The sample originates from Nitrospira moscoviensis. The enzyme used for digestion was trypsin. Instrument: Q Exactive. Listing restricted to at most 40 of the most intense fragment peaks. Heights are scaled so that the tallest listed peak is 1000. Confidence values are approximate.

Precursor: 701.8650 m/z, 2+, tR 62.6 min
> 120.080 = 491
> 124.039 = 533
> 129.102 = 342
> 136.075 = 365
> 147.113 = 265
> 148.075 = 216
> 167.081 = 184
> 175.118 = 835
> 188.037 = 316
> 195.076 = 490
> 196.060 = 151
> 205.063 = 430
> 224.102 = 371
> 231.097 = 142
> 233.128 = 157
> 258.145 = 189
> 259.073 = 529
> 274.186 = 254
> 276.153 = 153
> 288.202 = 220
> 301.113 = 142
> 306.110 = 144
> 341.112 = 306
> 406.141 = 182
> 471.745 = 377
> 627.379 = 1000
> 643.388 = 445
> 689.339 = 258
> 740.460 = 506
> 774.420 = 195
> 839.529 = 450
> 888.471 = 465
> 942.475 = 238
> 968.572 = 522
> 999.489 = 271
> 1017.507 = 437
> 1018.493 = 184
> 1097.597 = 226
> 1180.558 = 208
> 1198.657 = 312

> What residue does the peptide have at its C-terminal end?
Arginine [R].

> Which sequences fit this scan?
GM[Oxidation]TEEVIPEIIR (0.99)

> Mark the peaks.
175.118 (y1), 288.202 (y2), 627.379 (y5), 740.460 (y6), 839.529 (y7), 968.572 (y8), 1198.657 (y10), 205.063 (b2), 306.110 (b3)

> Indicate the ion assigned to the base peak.
Ion y5 is the peak at m/z 627.379: the last 5 residues (PEIIR), charge 1+.

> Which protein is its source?
Uncharacterized protein (NITMOv2_4843, A0A0K2GJU4), residues 31 to 42.

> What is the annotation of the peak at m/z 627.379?
m/z 627.379 is labelled y5, which refers to the last 5 residues (PEIIR), charge 1+.